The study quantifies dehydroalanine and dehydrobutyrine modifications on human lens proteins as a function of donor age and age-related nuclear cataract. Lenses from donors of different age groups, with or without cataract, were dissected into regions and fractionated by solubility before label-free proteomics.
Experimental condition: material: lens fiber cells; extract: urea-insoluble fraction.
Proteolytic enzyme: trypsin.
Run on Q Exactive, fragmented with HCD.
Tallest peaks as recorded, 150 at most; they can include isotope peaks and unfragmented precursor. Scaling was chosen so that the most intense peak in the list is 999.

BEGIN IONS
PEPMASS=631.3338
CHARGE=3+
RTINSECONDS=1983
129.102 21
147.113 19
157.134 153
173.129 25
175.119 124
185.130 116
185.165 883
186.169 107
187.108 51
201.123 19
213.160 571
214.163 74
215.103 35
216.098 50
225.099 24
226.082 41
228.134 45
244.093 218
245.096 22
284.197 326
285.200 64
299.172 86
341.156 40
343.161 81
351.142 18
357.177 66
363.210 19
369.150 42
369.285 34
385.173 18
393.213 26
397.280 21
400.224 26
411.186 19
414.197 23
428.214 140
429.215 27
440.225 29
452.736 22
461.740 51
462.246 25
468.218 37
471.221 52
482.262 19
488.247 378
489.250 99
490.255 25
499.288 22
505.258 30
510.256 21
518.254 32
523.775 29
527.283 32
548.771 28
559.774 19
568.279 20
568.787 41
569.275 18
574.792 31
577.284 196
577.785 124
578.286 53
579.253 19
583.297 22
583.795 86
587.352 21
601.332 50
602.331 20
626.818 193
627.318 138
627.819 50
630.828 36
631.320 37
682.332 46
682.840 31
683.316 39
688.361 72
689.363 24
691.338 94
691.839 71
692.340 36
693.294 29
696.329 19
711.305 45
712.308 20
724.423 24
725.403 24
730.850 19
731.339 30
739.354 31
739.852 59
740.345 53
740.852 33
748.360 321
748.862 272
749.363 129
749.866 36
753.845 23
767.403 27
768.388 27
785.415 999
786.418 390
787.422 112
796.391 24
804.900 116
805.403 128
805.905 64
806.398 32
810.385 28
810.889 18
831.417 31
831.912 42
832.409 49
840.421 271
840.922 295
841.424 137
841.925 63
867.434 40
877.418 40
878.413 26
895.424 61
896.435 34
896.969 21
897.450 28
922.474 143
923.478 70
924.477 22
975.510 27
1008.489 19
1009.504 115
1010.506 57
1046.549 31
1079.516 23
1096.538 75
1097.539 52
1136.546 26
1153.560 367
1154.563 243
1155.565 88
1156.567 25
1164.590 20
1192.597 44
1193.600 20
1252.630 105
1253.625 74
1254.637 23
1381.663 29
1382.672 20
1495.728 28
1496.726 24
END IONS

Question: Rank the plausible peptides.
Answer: VIAINEVGSSHPSLPSER, secure

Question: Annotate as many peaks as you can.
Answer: y7 at 785.42, a2 at 185.17, b2 at 213.16, y7 M+1 at 786.42, y4 at 488.25, y11 at 1153.56, b3 at 284.20, y14(2+) at 748.36, y16(2+) M+1 at 840.92, y14(2+) M+1 at 748.86, y16(2+) at 840.42, y11 M+1 at 1154.56, NE internal at 244.09, y11(2+) at 577.28, y12(2+) at 626.82, IA-CO internal at 157.13, y8 at 922.47, AINE internal at 428.21, y12(2+) M+1 at 627.32, y16(2+) M+2 at 841.42, y14(2+) M+2 at 749.36, y15(2+) M+1 at 805.40, y1 at 175.12, y11(2+) M+1 at 577.79, y15(2+) at 804.90, IA internal at 185.13, y9 at 1009.50, y7 M+2 at 787.42, a2 M+1 at 186.17, y12 at 1252.63, y4 M+1 at 489.25, y13(2+) at 691.34, y11 M+2 at 1155.57, AIN internal at 299.17, NEV internal at 343.16, y10 at 1096.54, y12 M+1 at 1253.63, b2 M+1 at 214.16, y6 at 688.36, y13(2+) M+1 at 691.84, y8 M+1 at 923.48, INE internal at 357.18, y15(2+) M+2 at 805.91, b3 M+1 at 285.20, y16(2+) M+3 at 841.93, y14-NH3(2+) at 739.85, y9 M+1 at 1010.51, y11(2+) M+2 at 578.29, y4-NH3 at 471.22, y10 M+1 at 1097.54, y8(2+) at 461.74, NE-CO internal at 216.10, y12(2+) M+2 at 627.82, y5 at 601.33, y16-NH3(2+) M+1 at 832.41, y13-H2O(2+) at 682.33, IN internal at 228.13, GSSH internal at 369.15, y16-NH3(2+) at 831.91, NE-H2O internal at 226.08, y13(2+) M+2 at 692.34, y14(2+) M+3 at 749.87, a4 at 369.29, y16-H2O(2+) at 831.42, y13-H2O(2+) M+1 at 682.84, y14-H2O(2+) at 739.35, y9(2+) at 505.26, y13 at 1381.66, y14 at 1495.73, y10(2+) at 548.77, y7-NH3 at 768.39, AINE internal M+1 at 429.22, y7-H2O at 767.40, y11-NH3 at 1136.55, y7(2+) at 393.21, y4 M+2 at 490.26, y11 M+3 at 1156.57, SL-CO internal at 173.13, y8(2+) M+1 at 462.25, y6 M+1 at 689.36, y14 M+1 at 1496.73, SH internal at 225.10, y15-NH3(2+) at 796.39, y10-NH3 at 1079.52, y12 M+2 at 1254.64, y8 M+2 at 924.48, y8-H2O(2+) at 452.74, NE internal M+1 at 245.10, b4 at 397.28, y17(2+) at 896.97, y13 M+1 at 1382.67, y5 M+1 at 602.33, y11-H2O(2+) at 568.28, SL internal at 201.12, PSLPS internal at 482.26

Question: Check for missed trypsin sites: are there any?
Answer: Missed sites: 0.

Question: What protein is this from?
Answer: Neurofascin (NFASC, O94856), residues 702 to 719.

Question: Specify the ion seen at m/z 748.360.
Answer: The peak at m/z 748.360 is the ion y14(2+), which here means the last 14 residues (NEVGSSHPSLPSER), charge 2+.